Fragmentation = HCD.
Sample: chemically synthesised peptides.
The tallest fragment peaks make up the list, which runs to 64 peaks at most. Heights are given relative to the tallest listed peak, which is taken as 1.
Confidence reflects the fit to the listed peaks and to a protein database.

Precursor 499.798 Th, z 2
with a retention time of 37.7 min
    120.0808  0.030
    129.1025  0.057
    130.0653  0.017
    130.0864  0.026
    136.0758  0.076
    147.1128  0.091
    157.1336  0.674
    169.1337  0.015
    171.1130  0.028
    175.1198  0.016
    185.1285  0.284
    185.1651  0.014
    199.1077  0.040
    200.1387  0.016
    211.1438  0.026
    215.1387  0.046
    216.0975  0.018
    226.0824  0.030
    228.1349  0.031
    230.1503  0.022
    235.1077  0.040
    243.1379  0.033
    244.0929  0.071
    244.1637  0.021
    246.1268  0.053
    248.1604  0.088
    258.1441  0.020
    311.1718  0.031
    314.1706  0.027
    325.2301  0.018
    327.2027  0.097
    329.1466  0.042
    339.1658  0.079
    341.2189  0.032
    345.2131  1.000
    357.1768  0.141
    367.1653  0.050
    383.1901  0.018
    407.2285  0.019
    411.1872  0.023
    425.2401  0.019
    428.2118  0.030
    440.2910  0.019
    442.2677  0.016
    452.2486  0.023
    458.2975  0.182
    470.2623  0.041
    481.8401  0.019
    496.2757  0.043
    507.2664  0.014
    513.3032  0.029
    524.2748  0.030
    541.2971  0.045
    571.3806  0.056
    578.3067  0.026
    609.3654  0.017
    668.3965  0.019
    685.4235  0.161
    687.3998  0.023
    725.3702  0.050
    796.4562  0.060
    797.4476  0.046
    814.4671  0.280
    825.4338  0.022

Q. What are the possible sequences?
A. ALENLLPTK - 0.99

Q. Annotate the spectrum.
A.
| m/z | ion |
|---|---|
| 147.1128 | y1 |
| 248.1604 | y2 |
| 345.2131 | y3 |
| 458.2975 | y4 |
| 571.3806 | y5 |
| 685.4235 | y6 |
| 814.4671 | y7 |
| 185.1285 | b2 |
| 314.1706 | b3 |
| 428.2118 | b4 |
| 541.2971 | b5 |
| 129.1025 | y1-H2O |
| 130.0864 | y1-NH3 |
| 230.1503 | y2-H2O |
| 327.2027 | y3-H2O |
| 440.2910 | y4-H2O |
| 668.3965 | y6-NH3 |
| 796.4562 | y7-H2O |
| 797.4476 | y7-NH3 |
| 411.1872 | b4-NH3 |
| 524.2748 | b5-NH3 |
| 157.1336 | a2 |
| 513.3032 | a5 |
| 171.1130 | internal PT-CO |
| 199.1077 | internal PT |
| 200.1387 | internal NL-CO |
| 211.1438 | internal LP |
| 216.0975 | internal EN-CO |
| 226.0824 | internal EN-H2O |
| 228.1349 | internal NL |
| 244.0929 | internal EN |
| 339.1658 | internal LEN-H2O |
| 341.2189 | internal NLL |
| 357.1768 | internal LEN |
| 470.2623 | internal LENL |

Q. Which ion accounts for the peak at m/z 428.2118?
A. m/z 428.2118 is labelled b4, which refers to the first 4 residues (ALEN), charge 1+.

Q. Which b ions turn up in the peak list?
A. b2, b3, b4 and b5.

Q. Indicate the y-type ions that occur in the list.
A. y1, y2, y3, y4, y5, y6 and y7.